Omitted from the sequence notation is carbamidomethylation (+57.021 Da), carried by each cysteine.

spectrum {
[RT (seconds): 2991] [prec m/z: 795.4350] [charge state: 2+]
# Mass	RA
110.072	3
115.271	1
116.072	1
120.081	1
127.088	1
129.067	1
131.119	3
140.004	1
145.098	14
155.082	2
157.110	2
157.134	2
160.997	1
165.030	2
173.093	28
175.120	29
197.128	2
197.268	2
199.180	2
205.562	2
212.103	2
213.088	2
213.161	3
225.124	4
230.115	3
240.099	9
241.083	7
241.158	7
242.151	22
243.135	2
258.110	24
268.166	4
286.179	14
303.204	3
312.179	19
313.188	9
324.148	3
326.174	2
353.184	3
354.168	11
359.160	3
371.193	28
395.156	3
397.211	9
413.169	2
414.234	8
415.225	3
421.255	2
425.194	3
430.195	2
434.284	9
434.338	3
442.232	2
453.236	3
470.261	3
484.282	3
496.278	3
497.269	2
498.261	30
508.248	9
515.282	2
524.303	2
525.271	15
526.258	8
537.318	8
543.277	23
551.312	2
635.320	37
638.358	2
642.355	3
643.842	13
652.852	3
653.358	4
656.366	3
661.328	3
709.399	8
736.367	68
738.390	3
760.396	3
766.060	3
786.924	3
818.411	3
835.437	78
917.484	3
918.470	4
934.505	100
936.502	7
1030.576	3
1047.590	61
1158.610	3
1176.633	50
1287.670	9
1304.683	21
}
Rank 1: TAIQEIVVTHWHR 99%
Mods: none
Theoretical neutral mass: 1588.8474 Da
Precursor mass error: +5.1 ppm
Bonds covered: 11 of 12
Order not shown by the fragments: T1-A2
Peak identities: 110.07 [H immonium], 145.10 [a2], 155.08 [b2-18], 157.11 [y1-18], 173.09 [b2], 175.12 [y1], 213.16 [internal IV], 225.12 [internal EI-18], 230.12 [internal QE-28], 240.10 [internal QE-18], 242.15 [internal IQ], 243.14 [internal EI], 258.11 [internal QE], 268.17 [b3-18], 286.18 [b3], 312.18 [y2], 313.19 [internal AIQ], 324.15 [internal HW], 353.18 [internal IQE-18], 371.19 [internal IQE], 397.21 [b4-17], 414.23 [b4], 425.19 [internal THW], 442.23 [internal AIQE], 470.26 [internal QEIV], 484.28 [internal IQEI], 498.26 [y3], 515.28 [a5], 524.30 [y8(2+)], 525.27 [b5-18], 526.26 [b5-17], 543.28 [b5], 635.32 [y4], 638.36 [b6-18], 643.84 [y10-18(2+)], 652.85 [y10(2+)], 653.36 [y10(2+)+i], 656.37 [b6], 709.40 [y11(2+)], 736.37 [y5], 786.92 [parent-17(2+)], 818.41 [y6-17], 835.44 [y6], 917.48 [y7-17], 934.51 [y7], 1047.59 [y8], 1176.63 [y9], 1287.67 [y10-17], 1304.68 [y10]

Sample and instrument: In terms of species, the sample is from Homo sapiens. Ions fragmented via HCD.